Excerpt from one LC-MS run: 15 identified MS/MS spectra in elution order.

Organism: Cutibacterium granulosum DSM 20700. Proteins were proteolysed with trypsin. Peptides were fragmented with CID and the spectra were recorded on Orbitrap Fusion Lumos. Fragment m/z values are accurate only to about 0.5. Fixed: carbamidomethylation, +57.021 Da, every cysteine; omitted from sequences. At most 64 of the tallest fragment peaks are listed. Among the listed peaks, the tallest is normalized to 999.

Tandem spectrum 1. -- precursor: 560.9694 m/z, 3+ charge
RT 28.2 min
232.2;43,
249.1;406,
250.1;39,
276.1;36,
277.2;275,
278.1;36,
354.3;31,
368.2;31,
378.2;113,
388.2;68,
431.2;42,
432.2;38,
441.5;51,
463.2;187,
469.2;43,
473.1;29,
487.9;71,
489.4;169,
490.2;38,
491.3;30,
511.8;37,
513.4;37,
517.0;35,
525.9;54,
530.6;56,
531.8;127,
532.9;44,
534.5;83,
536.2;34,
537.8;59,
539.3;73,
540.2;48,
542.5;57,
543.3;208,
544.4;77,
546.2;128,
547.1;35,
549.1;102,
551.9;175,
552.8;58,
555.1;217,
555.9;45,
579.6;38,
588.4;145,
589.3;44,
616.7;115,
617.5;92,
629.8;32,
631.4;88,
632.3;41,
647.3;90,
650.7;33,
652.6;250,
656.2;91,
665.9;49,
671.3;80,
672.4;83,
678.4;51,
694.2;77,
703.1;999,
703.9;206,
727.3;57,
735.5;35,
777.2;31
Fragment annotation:
- y10^2, 531.8
- y11^2, 588.4
- y12^2, 616.7
- y13^2, 652.6
- y14^2, 703.1
- b2, 277.2
- b3, 378.2
- y5-H2O, 543.3
- b11-H2O^2, 551.9
- a2, 249.1
- prec-H2O^3, 555.1
- y5-H2O+i, 544.4
Assignment: YLTAGIGVHHAGM(ox)LPK
Probability: 0.90
Cleavages seen: 5 of 15; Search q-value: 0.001

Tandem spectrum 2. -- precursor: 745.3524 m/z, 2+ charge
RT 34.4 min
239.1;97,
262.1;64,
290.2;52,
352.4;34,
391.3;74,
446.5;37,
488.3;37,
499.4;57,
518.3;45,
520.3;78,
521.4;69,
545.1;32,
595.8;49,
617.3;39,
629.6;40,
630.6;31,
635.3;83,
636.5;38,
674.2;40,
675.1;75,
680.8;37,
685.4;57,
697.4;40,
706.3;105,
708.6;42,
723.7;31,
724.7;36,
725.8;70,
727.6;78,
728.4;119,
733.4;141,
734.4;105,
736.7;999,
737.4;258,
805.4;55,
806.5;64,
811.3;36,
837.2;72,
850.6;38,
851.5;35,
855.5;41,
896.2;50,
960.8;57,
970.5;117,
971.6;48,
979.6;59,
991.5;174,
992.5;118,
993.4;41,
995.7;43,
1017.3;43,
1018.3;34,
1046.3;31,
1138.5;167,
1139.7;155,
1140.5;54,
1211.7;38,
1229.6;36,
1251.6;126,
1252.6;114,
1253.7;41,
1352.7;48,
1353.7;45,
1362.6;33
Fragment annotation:
- y2, 262.1
- y3, 391.3
- y4, 520.3
- y5, 635.3
- y6, 706.3
- y7, 805.4
- y9, 991.5
- y10, 1138.5
- y11, 1251.6
- y12, 1352.7
- b2, 239.1
- b4, 499.4
- b6, 685.4
- b8, 855.5
- b9, 970.5
- prec-H2O^2, 736.7
- y5+i, 636.5
- b9+i, 971.6
- y9+i, 992.5
- y11+i, 1252.6
- y12+i, 1353.7
Assignment: HTIFGEVADEESR
Probability: 0.99
Cleavages seen: 10 of 12; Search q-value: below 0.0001

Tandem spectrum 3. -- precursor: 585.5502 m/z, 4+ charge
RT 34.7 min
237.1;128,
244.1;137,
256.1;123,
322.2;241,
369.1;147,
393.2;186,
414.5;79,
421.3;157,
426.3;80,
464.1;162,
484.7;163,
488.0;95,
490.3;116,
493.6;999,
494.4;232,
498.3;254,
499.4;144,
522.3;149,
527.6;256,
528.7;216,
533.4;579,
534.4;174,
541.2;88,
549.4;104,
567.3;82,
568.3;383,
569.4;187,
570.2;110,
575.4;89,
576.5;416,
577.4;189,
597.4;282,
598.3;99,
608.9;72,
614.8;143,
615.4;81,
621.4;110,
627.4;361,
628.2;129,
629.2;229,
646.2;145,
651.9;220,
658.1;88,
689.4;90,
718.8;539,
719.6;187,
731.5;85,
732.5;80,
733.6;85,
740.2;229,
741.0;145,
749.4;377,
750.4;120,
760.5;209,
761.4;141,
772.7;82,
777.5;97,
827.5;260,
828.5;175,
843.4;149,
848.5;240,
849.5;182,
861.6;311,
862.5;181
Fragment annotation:
- y9^2, 533.4
- y11^2, 627.4
- y13^2, 740.2
- y13^3, 493.6
- b3, 256.1
- b5, 498.3
- b6, 597.4
- b7, 760.5
- b8, 861.6
- b6+i, 598.3
- b8+i, 862.5
Assignment: AALLEVYTPQSTPSSPDNHRR
Probability: 0.90
Cleavages seen: 7 of 20; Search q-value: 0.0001

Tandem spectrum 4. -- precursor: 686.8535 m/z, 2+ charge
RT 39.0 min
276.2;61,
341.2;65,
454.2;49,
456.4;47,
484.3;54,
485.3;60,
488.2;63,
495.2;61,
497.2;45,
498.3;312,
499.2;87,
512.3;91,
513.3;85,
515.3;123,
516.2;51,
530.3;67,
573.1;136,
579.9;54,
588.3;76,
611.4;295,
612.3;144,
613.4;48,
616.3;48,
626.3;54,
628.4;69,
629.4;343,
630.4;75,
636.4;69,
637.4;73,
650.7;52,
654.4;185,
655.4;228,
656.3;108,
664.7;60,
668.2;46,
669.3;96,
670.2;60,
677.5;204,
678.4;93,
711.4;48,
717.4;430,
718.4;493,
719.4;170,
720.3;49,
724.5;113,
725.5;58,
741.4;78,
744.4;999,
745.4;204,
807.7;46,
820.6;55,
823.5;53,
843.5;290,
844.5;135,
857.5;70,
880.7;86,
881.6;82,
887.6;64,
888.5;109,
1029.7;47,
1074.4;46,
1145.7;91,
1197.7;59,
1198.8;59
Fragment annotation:
- y7, 744.4
- y8, 843.5
- y9, 1029.7
- y9^2, 515.3
- b5, 530.3
- b6, 629.4
- y11-NH3, 1197.7
- b5-H2O, 512.3
- b6-H2O, 611.4
- y7+i, 745.4
- y8+i, 844.5
Assignment: GTQGWVPSNAISR
Probability: 0.90
Cleavages seen: 3 of 12; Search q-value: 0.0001

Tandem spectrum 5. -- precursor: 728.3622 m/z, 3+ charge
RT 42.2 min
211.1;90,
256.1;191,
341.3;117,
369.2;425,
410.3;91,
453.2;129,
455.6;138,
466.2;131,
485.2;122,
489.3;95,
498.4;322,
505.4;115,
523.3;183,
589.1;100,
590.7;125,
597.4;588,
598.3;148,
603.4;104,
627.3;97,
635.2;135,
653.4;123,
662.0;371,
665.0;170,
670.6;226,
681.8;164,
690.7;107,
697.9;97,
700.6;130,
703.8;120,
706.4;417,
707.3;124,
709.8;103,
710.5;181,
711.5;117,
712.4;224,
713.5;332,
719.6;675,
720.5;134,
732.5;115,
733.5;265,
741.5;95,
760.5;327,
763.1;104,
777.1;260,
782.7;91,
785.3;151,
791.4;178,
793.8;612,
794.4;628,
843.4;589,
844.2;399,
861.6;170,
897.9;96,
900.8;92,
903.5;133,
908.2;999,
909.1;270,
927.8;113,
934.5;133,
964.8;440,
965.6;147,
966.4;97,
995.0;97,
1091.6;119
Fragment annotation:
- y12^2, 662.0
- y13^2, 712.4
- y14^2, 793.8
- y15^2, 843.4
- y16^2, 908.2
- y17^2, 964.8
- b3, 256.1
- b4, 369.2
- b5, 498.4
- b6, 597.4
- b7, 760.5
- b8, 861.6
- y4-H2O, 523.3
- b6+i, 598.3
Assignment: AALLEVYTPQSTPSSPDNHR
Probability: 0.90
Cleavages seen: 6 of 19; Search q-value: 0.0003

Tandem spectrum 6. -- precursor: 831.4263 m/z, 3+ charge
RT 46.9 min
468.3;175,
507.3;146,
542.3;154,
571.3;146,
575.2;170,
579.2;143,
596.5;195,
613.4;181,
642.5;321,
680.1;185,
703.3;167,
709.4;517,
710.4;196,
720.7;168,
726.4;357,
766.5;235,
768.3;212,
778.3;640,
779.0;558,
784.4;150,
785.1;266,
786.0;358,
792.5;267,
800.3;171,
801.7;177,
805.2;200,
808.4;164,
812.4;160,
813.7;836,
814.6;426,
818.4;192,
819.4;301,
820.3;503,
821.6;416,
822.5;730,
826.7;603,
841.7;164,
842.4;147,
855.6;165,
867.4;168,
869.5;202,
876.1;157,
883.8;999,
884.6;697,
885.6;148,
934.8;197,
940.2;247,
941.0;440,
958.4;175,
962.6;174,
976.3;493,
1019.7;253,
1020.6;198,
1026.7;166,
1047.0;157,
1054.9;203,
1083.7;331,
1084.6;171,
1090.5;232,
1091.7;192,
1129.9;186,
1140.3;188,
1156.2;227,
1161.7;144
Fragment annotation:
- y15^2, 805.2
- y16^2, 855.6
- y17^2, 883.8
- y18^2, 941.0
- y19^2, 976.3
- y20^2, 1026.7
- y21^2, 1054.9
- y22^2, 1083.7
- y23^2, 1140.3
- b6, 542.3
- b7, 613.4
- b8, 726.4
Assignment: VNLGGTAIGTGINTPEGYAATACRK
Probability: 0.90
Cleavages seen: 9 of 24; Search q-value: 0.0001

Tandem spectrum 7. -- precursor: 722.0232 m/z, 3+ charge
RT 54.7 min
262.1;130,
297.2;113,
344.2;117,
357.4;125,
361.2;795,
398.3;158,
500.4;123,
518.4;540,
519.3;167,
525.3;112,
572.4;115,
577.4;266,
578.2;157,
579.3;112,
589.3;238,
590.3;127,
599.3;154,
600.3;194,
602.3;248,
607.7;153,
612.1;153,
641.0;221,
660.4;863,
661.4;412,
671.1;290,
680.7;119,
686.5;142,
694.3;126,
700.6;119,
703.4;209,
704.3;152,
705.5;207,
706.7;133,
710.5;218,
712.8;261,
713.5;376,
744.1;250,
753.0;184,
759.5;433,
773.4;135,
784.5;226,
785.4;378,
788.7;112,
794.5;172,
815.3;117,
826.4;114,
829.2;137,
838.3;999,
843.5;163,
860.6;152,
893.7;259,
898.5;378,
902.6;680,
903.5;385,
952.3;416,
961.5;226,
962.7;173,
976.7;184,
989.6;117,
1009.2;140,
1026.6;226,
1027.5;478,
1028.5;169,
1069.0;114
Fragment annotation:
- y4, 518.4
- y5, 589.3
- y6, 660.4
- y7, 759.5
- y8, 860.6
- y9, 961.5
- y11^2, 607.7
- y14^2, 794.5
- y16^2, 902.6
- y17^2, 952.3
- y18^2, 1009.2
- b2, 262.1
- b3, 361.2
- b5, 577.4
- b12^2, 703.4
- b13^2, 753.0
- b14^2, 788.7
- y8-NH3, 843.5
- b3-NH3, 344.2
- b12-H2O^2, 694.3
- b10^2 or y16^3, 602.3
- b7 or y15^2, 838.3
- y4+i, 519.3
- y6+i, 661.4
- y9+i, 962.7
Assignment: M(ox)NVESFNLDHTTVAAPFVR
Probability: 0.99
Cleavages seen: 11 of 18; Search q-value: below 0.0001

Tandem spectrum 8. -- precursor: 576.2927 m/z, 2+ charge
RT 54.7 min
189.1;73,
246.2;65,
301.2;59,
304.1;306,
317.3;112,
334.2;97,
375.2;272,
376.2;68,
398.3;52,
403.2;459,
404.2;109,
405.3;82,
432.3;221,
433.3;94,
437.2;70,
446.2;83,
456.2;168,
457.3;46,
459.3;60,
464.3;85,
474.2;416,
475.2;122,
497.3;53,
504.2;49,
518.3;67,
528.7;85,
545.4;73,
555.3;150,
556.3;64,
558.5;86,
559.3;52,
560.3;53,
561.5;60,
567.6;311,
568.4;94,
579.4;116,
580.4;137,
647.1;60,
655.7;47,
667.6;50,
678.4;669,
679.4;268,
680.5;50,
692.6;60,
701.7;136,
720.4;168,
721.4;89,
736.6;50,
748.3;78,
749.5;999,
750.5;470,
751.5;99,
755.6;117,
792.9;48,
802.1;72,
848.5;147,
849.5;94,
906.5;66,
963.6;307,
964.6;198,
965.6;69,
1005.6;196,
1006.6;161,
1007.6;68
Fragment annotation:
- y2, 246.2
- y3, 317.3
- y4, 432.3
- y5, 579.4
- y6, 678.4
- y7, 749.5
- y8, 848.5
- y9, 963.6
- b2, 189.1
- b3, 304.1
- b4, 403.2
- b5, 474.2
- b7, 720.4
- b9, 906.5
- b10, 1005.6
- b5-H2O, 456.2
- b6-H2O, 555.3
- a5, 446.2
- a6, 545.4
- a4 or y7^2, 375.2
- prec-H2O^2, 567.6
- b4+i, 404.2
- b5+i, 475.2
- b6-H2O+i, 556.3
- y6+i, 679.4
- b7+i, 721.4
- y7+i, 750.5
- y8+i, 849.5
- y9+i, 964.6
Assignment: GMDVAVFDAVK
Probability: 0.99
Cleavages seen: 9 of 10; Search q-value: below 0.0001

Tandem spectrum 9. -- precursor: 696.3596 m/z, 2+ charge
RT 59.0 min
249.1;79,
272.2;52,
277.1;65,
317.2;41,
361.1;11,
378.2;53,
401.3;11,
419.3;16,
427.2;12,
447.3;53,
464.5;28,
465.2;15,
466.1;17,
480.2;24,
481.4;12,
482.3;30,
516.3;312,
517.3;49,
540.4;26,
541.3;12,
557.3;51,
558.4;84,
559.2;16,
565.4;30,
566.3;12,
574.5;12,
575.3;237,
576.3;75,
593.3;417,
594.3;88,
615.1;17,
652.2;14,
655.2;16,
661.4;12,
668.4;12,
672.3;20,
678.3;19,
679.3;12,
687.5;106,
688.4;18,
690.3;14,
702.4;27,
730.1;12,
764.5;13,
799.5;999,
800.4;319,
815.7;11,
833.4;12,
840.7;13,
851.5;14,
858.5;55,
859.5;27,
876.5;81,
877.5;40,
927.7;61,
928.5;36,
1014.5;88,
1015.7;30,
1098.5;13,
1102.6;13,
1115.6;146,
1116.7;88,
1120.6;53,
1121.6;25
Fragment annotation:
- y2, 272.2
- y3, 419.3
- y4, 516.3
- y5, 702.4
- y6, 799.5
- y7^2, 464.5
- y8, 1014.5
- y9, 1115.6
- y9^2, 558.4
- b2, 277.1
- b3, 378.2
- b5, 593.3
- b7, 876.5
- b9, 1120.6
- b4-H2O, 447.3
- b5-H2O, 575.3
- b6-H2O, 672.3
- b7-H2O, 858.5
- a2, 249.1
- a5, 565.4
- prec-H2O^2, 687.5
- y4+i, 517.3
- b5+i, 594.3
- y6+i, 800.4
- b7+i, 877.5
- y8+i, 1015.7
- y9+i, 1116.7
- b9+i, 1121.6
Assignment: YLTSQPWPFPR
Probability: 0.99
Cleavages seen: 8 of 10; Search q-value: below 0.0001

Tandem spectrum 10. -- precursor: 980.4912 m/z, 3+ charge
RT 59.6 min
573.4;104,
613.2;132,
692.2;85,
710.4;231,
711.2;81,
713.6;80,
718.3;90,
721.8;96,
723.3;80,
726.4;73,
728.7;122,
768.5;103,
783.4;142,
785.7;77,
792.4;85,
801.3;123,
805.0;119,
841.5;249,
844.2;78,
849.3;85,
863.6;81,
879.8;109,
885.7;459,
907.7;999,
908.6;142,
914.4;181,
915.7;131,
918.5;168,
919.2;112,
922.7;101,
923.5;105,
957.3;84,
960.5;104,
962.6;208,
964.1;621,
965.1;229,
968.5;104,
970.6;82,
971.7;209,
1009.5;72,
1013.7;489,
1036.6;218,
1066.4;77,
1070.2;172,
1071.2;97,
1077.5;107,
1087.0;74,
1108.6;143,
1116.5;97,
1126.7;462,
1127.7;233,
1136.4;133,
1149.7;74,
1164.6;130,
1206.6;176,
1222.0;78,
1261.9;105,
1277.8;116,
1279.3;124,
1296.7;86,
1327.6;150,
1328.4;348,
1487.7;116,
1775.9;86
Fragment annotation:
- y6, 726.4
- y13^2, 710.4
- y16^3, 573.4
- y17^2, 907.7
- y18^2, 964.1
- y20^2, 1070.2
- y23^2, 1222.0
- y24^2, 1279.3
- y25^2, 1327.6
- y25^3, 885.7
- y27^3, 957.3
- b6, 613.2
- b8, 801.3
- b9, 914.4
- b11, 1126.7
- b20^2, 1009.5
- y15-H2O^2, 785.7
- b8-H2O, 783.4
- b11-H2O, 1108.6
- y8 or b19-H2O^2, 922.7
- y19^2 or b10, 1013.7
- b11+i, 1127.7
Assignment: ADVPDDGMLVLPEAPAGVNRPVETASYR
Probability: 0.90
Cleavages seen: 13 of 27; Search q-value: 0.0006

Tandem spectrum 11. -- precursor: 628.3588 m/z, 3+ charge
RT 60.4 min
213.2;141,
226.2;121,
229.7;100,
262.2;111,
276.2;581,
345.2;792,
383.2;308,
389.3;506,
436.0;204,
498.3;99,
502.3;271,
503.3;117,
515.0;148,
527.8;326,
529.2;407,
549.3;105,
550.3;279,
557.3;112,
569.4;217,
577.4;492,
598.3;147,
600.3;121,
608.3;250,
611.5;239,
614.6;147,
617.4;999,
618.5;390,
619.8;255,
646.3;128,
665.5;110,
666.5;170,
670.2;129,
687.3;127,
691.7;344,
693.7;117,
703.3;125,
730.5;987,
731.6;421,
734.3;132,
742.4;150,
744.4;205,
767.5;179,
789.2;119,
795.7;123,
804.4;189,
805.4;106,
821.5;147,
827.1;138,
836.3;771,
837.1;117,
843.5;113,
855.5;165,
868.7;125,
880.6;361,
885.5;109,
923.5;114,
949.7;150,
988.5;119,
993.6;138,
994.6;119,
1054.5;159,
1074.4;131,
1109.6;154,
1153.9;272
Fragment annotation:
- y2, 276.2
- y3, 389.3
- y4, 502.3
- y5, 617.4
- y6, 730.5
- y15^2, 836.3
- b2, 213.2
- b10, 1054.5
- b10^2, 527.8
- b11^2, 577.4
- b13^2, 691.7
- b15^2, 804.4
- y15-H2O^2, 827.1
- b15-H2O^2, 795.7
- y4+i, 503.3
- y5+i, 618.5
- y6+i, 731.6
Assignment: VLGQNIGKDEVIDILTR
Probability: 0.90
Cleavages seen: 7 of 16; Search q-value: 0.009

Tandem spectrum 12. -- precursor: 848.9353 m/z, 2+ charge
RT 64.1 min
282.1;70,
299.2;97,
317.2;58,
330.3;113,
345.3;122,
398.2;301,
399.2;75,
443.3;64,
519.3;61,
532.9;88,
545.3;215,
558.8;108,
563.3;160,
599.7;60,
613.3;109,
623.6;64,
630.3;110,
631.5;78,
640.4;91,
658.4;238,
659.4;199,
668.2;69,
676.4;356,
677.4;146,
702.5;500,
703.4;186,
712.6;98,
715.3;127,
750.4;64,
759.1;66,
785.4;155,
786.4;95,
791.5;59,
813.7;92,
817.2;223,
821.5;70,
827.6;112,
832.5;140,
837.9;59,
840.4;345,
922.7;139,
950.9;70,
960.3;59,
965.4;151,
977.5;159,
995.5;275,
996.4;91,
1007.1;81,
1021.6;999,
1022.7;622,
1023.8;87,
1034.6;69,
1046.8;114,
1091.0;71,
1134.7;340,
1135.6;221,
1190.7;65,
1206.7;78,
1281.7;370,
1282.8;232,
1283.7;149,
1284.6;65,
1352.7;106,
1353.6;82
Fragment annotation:
- y3, 345.3
- y6, 702.5
- y9, 1021.6
- y10, 1134.7
- y11, 1281.7
- b3, 317.2
- b5, 563.3
- b6, 676.4
- b9, 995.5
- b12, 1352.7
- y7-NH3, 832.5
- y10-H2O^2, 558.8
- b3-H2O, 299.2
- b4-H2O, 398.2
- b5-H2O, 545.3
- b6-H2O, 658.4
- b9-H2O, 977.5
- prec-H2O^2, 840.4
- b6+i, 677.4
- y6+i, 703.4
- b9+i, 996.4
- y9+i, 1022.7
- y10+i, 1135.6
- y11+i, 1282.8
- b12+i, 1353.6
Assignment: SQTVFIGDFPLM(ox)TPK
Probability: 0.90
Cleavages seen: 6 of 14; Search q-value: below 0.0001

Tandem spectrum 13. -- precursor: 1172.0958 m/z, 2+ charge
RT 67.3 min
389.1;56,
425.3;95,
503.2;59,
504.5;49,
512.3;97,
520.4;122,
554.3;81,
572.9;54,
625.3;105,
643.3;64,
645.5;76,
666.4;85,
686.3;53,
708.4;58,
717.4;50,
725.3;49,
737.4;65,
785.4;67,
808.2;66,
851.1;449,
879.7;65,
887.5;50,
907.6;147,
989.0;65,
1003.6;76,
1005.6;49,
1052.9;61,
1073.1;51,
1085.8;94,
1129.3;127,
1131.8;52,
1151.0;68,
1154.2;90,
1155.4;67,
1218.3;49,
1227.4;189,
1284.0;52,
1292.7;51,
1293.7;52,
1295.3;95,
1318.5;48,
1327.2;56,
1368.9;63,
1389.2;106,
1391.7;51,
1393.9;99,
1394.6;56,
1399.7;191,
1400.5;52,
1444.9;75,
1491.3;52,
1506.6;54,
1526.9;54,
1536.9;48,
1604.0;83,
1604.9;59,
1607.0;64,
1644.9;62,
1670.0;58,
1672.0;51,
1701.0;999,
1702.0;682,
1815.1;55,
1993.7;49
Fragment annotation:
- y5, 503.2
- y6, 666.4
- y7, 737.4
- y9, 879.7
- y12, 1292.7
- y13, 1393.9
- y15, 1604.0
- y16, 1701.0
- y16^2, 851.1
- y17^2, 907.6
- b6, 643.3
- b15, 1607.0
- b5-H2O, 512.3
- b6-H2O, 625.3
- y12+i, 1293.7
- y15+i, 1604.9
- y16+i, 1702.0
Assignment: EASIELPPLTEHFAAAYGIGEK
Probability: 0.99
Cleavages seen: 9 of 21; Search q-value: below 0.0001

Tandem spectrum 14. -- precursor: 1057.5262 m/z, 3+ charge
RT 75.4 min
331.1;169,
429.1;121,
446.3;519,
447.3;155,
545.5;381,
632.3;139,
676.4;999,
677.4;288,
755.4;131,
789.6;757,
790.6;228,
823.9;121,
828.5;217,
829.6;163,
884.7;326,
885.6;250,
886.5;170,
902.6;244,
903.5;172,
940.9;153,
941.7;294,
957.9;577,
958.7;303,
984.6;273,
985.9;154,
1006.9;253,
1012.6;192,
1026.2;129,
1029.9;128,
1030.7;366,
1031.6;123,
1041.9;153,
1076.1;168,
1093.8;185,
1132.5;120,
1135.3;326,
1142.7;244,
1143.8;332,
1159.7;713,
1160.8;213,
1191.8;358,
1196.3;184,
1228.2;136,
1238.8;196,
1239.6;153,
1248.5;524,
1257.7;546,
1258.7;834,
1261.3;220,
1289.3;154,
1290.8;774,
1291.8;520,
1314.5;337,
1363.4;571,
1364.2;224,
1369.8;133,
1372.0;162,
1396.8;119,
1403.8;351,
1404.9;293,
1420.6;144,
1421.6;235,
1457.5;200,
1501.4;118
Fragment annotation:
- y4, 446.3
- y5, 545.5
- y6, 676.4
- y7, 789.6
- y8, 902.6
- y9, 1030.7
- y10, 1159.7
- y11, 1290.8
- y12, 1403.8
- y17^2, 957.9
- y23^2, 1261.3
- b12, 1257.7
- b17^2, 884.7
- b19^2, 1006.9
- b21^2, 1135.3
- b22^2, 1191.8
- b23^2, 1248.5
- b25^2, 1363.4
- b26^2, 1420.6
- y9-H2O, 1012.6
- y10-NH3, 1142.7
- b6-H2O, 632.3
- b18^2 or y26-H2O^3, 940.9
- y4+i, 447.3
- y6+i, 677.4
- y7+i, 790.6
- y8+i, 903.5
- y9+i, 1031.6
- y10+i, 1160.8
- y11+i, 1291.8
- y12+i, 1404.9
Assignment: GCDAFVIQSHAAPVNEALMEQLIMVDALK
Probability: 0.90
Cleavages seen: 12 of 28; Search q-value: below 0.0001

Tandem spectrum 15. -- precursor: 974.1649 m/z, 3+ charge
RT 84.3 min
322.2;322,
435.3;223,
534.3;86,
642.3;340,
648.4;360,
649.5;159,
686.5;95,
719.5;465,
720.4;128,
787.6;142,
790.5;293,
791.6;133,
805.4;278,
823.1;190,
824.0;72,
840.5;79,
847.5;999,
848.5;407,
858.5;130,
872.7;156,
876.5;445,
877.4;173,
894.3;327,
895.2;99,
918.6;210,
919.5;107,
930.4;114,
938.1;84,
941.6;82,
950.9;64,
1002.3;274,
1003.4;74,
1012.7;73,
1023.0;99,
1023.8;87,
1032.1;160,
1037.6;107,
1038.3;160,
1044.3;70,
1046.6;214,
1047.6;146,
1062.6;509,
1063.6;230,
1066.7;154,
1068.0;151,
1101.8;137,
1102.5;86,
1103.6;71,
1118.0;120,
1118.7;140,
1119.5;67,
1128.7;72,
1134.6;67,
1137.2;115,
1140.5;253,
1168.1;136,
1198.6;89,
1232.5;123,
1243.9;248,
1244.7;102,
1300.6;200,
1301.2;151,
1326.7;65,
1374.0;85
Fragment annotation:
- y2, 322.2
- y3, 435.3
- y4, 534.3
- y5, 648.4
- y6, 719.5
- y7, 790.5
- y8, 847.5
- y9, 918.6
- y11, 1046.6
- y20^2, 1023.0
- y22^2, 1140.5
- b7, 642.3
- b8, 805.4
- b9, 876.5
- b10, 1062.6
- b15^2, 787.6
- b16^2, 823.1
- b18^2, 938.1
- b20^2, 1002.3
- b21^2, 1037.6
- b23^2, 1101.8
- b24^2, 1137.2
- b26^2, 1243.9
- b28^2, 1374.0
- b9-H2O, 858.5
- b17^2 or y18-H2O^2, 872.7
- y5+i, 649.5
- y6+i, 720.4
- y7+i, 791.6
- y8+i, 848.5
- b9+i, 877.4
- y9+i, 919.5
- y11+i, 1047.6
- b10+i, 1063.6
Assignment: DLGADAVYAWPTAEIAVMGAAGAANVIFR
Probability: 0.90
Cleavages seen: 16 of 28; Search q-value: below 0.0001